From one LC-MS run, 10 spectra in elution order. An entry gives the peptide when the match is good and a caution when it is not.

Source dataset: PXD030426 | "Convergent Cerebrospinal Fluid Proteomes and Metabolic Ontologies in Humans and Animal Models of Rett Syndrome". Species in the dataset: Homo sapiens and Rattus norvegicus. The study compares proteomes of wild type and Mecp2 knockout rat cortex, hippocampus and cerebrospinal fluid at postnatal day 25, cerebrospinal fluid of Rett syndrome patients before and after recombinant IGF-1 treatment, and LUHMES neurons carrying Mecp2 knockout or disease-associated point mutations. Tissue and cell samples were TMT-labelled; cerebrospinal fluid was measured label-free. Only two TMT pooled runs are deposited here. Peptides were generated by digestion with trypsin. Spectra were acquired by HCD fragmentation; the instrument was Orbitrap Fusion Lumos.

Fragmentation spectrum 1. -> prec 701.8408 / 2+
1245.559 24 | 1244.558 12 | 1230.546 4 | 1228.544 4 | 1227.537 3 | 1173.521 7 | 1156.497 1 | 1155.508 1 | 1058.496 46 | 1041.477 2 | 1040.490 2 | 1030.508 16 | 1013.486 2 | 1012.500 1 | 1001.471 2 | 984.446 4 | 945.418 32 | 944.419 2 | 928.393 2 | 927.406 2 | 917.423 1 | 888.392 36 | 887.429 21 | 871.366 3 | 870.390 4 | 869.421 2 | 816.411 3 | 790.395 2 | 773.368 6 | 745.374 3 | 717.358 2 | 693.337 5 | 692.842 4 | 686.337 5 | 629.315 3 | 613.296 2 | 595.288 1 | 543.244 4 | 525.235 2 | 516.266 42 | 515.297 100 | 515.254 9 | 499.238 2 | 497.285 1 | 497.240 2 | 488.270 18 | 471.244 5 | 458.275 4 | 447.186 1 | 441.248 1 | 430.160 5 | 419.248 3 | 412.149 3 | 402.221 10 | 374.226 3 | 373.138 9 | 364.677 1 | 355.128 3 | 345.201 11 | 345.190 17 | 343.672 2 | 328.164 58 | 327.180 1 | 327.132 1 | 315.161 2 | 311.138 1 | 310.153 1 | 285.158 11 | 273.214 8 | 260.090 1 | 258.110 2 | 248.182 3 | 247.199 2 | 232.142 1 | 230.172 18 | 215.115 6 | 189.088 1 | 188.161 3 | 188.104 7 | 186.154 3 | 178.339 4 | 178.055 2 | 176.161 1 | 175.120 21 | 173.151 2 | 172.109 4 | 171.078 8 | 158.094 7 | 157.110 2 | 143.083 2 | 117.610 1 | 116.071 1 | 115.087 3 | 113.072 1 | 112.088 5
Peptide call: (+229.16)-DGNP(+15.99)GSDGLP(+15.99)GR
Match confidence: 90%
Calculated monoisotopic mass: 1401.6687 Da
Peak assignments: immonium R-NH3 (112.088), int P(+15.99)G-CO (143.083), y1-H2O+ (157.110), y1-NH3+ (158.094), int P(+15.99)G (171.078), y1+ (175.120), y2-NH3+ (215.115), whole tag (230.172), y2+ (232.142), int P(+15.99)GS (258.110), int GSD (260.090), y3-H2O+ (327.180), y3-NH3+ (328.164), y3+ (345.190), b1+ (345.201), int P(+15.99)GSD (373.138), a2+ (374.226), b2+ (402.221), int P(+15.99)GSDG (430.160), y4-NH3+ (441.248), y4+ (458.275), a3+ (488.270), b3-NH3+ (499.238), y5+ (515.297), b3+ (516.266), int P(+15.99)GSDGL (543.244), y6-NH3+ (613.296), b4+ (629.315), b5+ (686.337), precursor-H2O++ (692.842), precursor-NH3++ (693.337), y7+ (717.358), a6+ (745.374), b6+ (773.368), y9-H2O+ (869.421), b7-H2O+ (870.390), b7-NH3+ (871.366), y9+ (887.429), b7+ (888.392), a8+ (917.423), b8-H2O+ (927.406), b8-NH3+ (928.393), b8+ (945.418), y10-NH3+ (984.446), y10+ (1001.471), a9+ (1030.508), b9-H2O+ (1040.490), b9-NH3+ (1041.477), b9+ (1058.496)

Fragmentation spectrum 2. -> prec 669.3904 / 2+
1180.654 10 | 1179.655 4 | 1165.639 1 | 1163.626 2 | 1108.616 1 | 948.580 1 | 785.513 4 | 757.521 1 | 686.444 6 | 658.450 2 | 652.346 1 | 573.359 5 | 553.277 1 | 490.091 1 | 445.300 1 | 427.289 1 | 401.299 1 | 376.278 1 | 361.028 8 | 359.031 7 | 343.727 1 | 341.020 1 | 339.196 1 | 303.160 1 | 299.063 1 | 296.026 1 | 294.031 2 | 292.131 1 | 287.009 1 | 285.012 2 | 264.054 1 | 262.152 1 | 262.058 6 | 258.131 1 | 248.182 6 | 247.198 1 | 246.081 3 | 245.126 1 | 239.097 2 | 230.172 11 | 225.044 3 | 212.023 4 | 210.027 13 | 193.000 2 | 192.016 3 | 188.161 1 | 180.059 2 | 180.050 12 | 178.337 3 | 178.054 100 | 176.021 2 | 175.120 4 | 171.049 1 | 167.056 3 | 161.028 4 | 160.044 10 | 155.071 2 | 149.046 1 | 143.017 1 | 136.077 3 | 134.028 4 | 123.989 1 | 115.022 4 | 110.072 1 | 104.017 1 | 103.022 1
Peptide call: K(+229.16)SQLVYQSR
Match confidence: 85%
Calculated monoisotopic mass: 1336.7666 Da
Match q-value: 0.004
Peak assignments: immonium Y (136.077), y1+ (175.120), whole tag (230.172), y2-NH3+ (245.126), y2+ (262.152), b4++ (343.727), b2-H2O+ (427.289), b2+ (445.300), y4+ (553.277), b3+ (573.359), y5+ (652.346), a4+ (658.450), b4+ (686.444), a5+ (757.521), b5+ (785.513), b6+ (948.580)

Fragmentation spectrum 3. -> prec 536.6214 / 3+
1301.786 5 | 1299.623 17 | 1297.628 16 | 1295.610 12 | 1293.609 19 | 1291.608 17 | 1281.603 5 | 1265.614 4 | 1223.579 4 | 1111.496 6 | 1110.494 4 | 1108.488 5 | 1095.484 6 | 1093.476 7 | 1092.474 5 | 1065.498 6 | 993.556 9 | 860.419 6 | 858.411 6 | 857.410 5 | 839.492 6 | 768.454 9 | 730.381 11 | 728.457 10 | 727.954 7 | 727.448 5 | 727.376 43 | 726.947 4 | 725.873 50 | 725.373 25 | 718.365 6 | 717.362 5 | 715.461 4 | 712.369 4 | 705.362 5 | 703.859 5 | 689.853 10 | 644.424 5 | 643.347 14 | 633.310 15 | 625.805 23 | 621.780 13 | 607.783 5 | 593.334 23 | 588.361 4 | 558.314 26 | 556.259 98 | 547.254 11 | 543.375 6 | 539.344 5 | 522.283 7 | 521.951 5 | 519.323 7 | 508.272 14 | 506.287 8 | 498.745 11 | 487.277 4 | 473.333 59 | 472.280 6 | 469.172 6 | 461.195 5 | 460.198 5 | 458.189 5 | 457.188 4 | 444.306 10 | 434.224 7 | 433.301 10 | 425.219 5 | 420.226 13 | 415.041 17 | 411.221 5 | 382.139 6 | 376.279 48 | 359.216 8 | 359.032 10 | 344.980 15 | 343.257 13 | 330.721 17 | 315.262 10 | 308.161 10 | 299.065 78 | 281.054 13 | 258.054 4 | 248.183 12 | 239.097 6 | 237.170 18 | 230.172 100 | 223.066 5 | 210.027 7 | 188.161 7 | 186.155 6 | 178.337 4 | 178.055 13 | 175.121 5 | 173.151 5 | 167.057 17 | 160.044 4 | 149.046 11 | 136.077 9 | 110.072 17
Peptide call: (+229.16)-LTVTAYDC(+57.02)GK(+229.16) with a sodium ion in place of a proton (+21.982 Da); the site is not settled
Match confidence: 40%
Peak assignments: immonium Y (136.077), whole tag (230.172), a1+ (315.262), b1+ (343.257), y1+ (376.279), y2+ (433.301), b2+ (444.306), b3+ (543.375), y3+ (593.334), y9++ (633.310), b4+ (644.424), b5+ (715.461), y7+ (1065.498), y9+ (1265.614)

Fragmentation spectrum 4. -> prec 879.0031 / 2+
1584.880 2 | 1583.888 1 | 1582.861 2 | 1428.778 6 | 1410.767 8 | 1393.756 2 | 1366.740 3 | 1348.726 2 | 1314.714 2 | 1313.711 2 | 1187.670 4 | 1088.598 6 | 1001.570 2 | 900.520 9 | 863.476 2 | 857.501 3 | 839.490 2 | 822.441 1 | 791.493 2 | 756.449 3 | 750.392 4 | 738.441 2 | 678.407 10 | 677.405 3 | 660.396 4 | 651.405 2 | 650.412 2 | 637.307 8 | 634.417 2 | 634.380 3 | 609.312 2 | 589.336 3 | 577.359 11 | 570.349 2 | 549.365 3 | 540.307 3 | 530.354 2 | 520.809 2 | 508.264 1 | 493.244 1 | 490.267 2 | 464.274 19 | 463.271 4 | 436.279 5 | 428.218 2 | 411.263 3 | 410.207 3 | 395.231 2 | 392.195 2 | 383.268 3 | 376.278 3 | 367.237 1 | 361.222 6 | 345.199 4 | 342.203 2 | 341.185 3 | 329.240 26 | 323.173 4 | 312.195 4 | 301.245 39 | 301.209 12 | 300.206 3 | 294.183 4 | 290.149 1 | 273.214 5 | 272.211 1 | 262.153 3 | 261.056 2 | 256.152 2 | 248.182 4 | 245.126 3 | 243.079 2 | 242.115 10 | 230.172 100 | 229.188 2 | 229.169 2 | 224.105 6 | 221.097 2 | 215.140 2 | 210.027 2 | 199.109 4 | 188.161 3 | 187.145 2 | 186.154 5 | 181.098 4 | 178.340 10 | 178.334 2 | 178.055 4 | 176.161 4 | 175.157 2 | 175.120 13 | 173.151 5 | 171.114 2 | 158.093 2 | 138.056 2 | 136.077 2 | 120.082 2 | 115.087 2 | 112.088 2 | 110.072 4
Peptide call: (+229.16)-VP(+15.99)QVSTPTLVEVSR
Match confidence: 60%
Peak assignments: immonium R-NH3 (112.088), y1-NH3+ (158.093), y1+ (175.120), whole tag (230.172), y2-NH3+ (245.126), y2+ (262.153), int PTL-H2O (294.183), a1+ (301.245), int PTL (312.195), b1+ (329.240), int P(+15.99)QV (341.185), int LVE (342.203), y3+ (361.222), int PTLV (411.263), int P(+15.99)QVS (428.218), y4+ (490.267), int PTLVE (540.307), b3+ (570.349), y5+ (589.336), b4-H2O+ (651.405), b5-H2O+ (738.441), b5+ (756.449), b6-H2O+ (839.490), b6+ (857.501), y8+ (900.520), y9+ (1001.570), y10+ (1088.598), y11+ (1187.670), y13-H2O+ (1410.767), y13+ (1428.778)

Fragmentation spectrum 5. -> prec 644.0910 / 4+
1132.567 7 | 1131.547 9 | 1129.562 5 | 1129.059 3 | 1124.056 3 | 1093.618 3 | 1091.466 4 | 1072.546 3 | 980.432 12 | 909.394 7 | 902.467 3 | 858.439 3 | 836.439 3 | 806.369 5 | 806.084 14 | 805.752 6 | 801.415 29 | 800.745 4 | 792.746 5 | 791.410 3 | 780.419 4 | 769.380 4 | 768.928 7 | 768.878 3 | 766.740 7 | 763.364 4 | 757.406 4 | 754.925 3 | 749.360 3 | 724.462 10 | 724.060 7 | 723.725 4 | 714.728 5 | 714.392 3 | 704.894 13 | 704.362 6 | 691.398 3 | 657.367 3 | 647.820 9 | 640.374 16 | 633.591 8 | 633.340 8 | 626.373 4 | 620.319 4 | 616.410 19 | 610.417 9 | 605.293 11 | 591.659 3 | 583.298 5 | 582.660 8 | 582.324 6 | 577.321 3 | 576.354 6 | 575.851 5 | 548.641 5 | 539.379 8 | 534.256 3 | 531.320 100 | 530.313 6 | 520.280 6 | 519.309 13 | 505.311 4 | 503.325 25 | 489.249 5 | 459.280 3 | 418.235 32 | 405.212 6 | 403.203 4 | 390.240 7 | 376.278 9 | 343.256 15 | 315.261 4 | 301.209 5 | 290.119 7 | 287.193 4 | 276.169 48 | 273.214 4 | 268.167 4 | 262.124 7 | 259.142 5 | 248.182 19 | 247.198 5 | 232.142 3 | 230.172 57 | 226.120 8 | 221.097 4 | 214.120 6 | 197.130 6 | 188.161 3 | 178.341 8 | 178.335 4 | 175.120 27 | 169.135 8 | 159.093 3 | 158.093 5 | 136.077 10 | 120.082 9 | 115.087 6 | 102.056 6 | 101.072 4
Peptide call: unassigned

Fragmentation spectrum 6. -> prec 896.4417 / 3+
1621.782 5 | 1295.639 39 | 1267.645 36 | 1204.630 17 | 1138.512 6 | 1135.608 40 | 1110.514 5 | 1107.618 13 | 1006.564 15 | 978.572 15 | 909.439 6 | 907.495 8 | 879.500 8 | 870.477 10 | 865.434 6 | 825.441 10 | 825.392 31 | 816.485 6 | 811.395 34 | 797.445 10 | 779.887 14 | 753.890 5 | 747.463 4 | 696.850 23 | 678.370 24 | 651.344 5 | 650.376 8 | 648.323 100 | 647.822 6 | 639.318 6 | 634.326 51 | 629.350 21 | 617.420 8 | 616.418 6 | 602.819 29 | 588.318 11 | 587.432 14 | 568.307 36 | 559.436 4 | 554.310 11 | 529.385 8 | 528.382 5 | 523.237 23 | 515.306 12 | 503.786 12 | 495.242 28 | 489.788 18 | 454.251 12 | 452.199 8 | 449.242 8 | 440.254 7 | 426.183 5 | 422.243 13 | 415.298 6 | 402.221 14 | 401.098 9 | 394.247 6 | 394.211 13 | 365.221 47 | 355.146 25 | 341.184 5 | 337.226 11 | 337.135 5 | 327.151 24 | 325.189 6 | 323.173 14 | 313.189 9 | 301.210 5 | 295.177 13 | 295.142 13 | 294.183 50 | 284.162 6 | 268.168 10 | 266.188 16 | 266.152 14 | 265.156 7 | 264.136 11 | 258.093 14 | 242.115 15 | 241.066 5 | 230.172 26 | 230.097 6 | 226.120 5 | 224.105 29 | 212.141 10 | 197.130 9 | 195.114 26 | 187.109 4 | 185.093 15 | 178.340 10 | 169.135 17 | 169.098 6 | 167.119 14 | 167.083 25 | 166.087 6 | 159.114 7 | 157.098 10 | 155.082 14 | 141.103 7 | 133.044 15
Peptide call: (+229.16)-K(+229.16)C(+57.02)C(+57.02)VEC(+57.02)PPC(+57.02)PAPPVAGPSVF
Match confidence: 99%
Calculated monoisotopic mass: 2686.3145 Da
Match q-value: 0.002
Specificity: one end was not made by the enzyme
Peak assignments: immonium C(cam) (133.044), y1+ (166.087), int GPS-H2O (224.105), int AGP (226.120), whole tag (230.172), int GPS (242.115), y2+ (265.156), int PAP (266.152), int PVA (268.168), int PSV (284.162), int PPV (294.183), int PVAG (325.189), int GPSV (341.184), int C(+57.02)PP (355.146), int APPV (365.221), int PPVAG (422.243), int PC(+57.02)PA (426.183), y4+ (449.242), int PPC(+57.02)P (452.199), b3++ (454.251), b4++ (503.786), int PPC(+57.02)PA (523.237), a1+ (559.436), b5++ (568.307), b1+ (587.432), b6-H2O++ (639.318), b6++ (648.323), b7++ (696.850), b2+ (747.463), b9++ (825.392), y9+ (870.477), a3+ (879.500), b3+ (907.495), b11++ (909.439), a4+ (978.572), b4+ (1006.564), a5+ (1107.618), b5+ (1135.608), a6+ (1267.645), b6+ (1295.639)

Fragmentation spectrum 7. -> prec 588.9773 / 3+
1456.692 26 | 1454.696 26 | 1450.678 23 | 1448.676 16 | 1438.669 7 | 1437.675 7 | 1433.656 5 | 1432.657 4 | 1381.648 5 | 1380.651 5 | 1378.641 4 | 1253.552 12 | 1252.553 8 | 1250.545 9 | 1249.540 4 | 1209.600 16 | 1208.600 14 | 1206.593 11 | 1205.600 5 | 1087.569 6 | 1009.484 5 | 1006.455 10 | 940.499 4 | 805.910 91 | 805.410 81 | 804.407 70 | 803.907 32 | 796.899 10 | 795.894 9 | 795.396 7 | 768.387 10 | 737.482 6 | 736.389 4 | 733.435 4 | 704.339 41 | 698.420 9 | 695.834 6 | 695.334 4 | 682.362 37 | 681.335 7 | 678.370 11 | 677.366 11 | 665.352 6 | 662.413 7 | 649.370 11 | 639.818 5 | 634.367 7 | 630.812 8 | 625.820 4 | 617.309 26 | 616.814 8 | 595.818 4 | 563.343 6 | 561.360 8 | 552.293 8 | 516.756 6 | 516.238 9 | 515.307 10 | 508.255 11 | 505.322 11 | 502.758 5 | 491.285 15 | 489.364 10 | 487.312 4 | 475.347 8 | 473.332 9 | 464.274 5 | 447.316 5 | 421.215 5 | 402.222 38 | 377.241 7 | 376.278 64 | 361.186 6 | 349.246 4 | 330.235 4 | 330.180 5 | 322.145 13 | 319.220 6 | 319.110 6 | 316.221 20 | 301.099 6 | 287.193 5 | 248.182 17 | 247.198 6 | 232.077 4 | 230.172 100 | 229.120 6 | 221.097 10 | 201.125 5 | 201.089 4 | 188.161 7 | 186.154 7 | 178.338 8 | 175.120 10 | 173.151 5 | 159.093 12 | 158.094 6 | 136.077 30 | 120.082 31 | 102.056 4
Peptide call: none found

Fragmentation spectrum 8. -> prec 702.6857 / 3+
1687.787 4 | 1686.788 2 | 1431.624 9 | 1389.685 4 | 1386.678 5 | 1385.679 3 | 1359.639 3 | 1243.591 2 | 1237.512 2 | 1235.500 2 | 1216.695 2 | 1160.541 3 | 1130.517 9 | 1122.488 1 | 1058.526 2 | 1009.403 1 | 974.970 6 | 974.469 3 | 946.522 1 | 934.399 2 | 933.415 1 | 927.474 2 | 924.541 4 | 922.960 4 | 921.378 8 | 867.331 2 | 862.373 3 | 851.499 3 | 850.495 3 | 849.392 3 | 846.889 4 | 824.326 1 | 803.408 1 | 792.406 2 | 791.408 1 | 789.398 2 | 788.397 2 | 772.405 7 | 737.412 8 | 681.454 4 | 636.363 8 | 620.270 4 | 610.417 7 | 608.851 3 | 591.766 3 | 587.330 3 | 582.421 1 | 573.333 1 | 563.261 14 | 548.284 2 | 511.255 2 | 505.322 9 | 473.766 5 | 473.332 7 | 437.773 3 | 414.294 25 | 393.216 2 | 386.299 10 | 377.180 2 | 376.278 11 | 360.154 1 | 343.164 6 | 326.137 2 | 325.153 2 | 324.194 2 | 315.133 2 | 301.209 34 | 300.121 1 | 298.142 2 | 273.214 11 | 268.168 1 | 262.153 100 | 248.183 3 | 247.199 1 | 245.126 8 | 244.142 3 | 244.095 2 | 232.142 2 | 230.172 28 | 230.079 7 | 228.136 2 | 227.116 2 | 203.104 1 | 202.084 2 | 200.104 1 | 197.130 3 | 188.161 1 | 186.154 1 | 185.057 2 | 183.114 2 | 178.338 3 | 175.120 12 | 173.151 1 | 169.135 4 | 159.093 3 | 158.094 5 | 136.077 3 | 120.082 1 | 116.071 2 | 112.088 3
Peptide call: (+229.16)-AIPVAQDLNAPSDWDSR, carrying a sodium ion in place of a proton (+21.982 Da) at an undetermined site
Match confidence: 90%
Peak assignments: immonium R-NH3 (112.088), y1-NH3+ (158.094), immonium W (159.093), int PV-CO (169.135), y1+ (175.120), int PV (197.130), int AQ (200.104), int LN (228.136), whole tag (230.172), y2-H2O+ (244.142), y2-NH3+ (245.126), y2+ (262.153), int PVA (268.168), a1+ (273.214), int PSD (300.121), b1+ (301.209), y3-NH3+ (360.154), y3+ (377.180), a2+ (386.299), b2+ (414.294), y4+ (563.261), a4+ (582.421), b4+ (610.417), b5+ (681.454), y15++ (846.889), y7+ (862.373), y8+ (933.415), b7+ (946.522), y10+ (1160.541)

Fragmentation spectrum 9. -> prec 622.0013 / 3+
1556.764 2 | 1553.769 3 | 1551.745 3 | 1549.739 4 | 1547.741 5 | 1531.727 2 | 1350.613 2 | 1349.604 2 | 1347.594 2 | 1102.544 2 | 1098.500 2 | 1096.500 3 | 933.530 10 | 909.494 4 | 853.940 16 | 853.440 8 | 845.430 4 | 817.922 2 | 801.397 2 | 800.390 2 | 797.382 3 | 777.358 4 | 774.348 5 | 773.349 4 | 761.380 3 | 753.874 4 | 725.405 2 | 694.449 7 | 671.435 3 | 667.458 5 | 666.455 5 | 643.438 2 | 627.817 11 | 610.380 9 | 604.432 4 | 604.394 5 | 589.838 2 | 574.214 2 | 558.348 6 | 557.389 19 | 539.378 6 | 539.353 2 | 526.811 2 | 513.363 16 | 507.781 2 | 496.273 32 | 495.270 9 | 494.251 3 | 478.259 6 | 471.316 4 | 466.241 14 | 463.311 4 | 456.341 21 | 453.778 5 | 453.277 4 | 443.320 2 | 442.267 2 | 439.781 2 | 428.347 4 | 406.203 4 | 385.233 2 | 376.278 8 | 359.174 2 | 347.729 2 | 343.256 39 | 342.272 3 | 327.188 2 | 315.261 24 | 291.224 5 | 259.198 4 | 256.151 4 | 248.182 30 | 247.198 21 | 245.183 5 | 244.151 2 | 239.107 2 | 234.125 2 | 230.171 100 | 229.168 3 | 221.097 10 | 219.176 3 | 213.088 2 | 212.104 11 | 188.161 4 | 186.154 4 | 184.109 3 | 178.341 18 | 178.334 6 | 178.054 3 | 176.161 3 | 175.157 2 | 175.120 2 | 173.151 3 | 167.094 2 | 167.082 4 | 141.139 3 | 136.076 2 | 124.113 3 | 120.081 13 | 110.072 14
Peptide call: (+229.16)-LQSLFDSPDFSK(+229.16) with a sodium ion in place of a proton (+21.982 Da); the site is not settled
Match confidence: 90%
Peak assignments: immonium F (120.081), whole tag (230.171), a1+ (315.261), b1+ (343.256), y1+ (376.278), a2+ (443.320), y2+ (463.311), y6++ (466.241), b2+ (471.316), b3+ (558.348), y3+ (610.380), a4+ (643.438), b4+ (671.435), y11++ (761.380), b6+ (933.530)

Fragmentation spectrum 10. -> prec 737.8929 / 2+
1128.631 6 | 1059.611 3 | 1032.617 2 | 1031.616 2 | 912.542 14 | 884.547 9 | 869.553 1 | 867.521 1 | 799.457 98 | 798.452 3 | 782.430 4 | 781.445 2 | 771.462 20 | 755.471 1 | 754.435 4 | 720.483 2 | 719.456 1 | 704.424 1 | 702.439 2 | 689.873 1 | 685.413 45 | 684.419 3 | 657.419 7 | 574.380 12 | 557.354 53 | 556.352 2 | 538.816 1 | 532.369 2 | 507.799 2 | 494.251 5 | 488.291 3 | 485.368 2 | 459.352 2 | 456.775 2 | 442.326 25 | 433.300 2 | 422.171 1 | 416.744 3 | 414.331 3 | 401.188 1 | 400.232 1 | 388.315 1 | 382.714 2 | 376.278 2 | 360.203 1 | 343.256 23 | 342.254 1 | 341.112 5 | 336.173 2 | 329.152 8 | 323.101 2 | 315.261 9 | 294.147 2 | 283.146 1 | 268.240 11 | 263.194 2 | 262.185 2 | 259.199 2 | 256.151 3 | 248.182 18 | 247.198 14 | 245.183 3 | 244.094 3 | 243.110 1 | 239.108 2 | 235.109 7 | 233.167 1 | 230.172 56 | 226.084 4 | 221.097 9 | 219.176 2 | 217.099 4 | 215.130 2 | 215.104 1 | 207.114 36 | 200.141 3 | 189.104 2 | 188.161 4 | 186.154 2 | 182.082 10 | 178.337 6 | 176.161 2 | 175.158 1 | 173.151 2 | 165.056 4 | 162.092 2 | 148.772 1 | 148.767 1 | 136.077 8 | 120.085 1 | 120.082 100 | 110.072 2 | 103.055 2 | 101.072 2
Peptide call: (+229.16)-LVDQNIFSFY
Match confidence: 99%
Calculated monoisotopic mass: 1473.7707 Da
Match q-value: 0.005
Specificity: one end was not made by the enzyme
Peak assignments: immonium Q (101.072), immonium F (120.082), immonium Y (136.077), y1+ (182.082), int FS-CO (207.114), int VD (215.104), int FS-H2O (217.099), whole tag (230.172), int FS (235.109), int QN (243.110), int DQ (244.094), a1+ (315.261), y2+ (329.152), b1+ (343.256), a2+ (414.331), b2+ (442.326), b3+ (557.354), a4+ (657.419), b4+ (685.413), a5+ (771.462), b5-H2O+ (781.445), b5-NH3+ (782.430), b5+ (799.457), a6+ (884.547), b6+ (912.542), a7+ (1031.616), a7+ isotope (1032.617), b7+ (1059.611), b8-H2O+ (1128.631)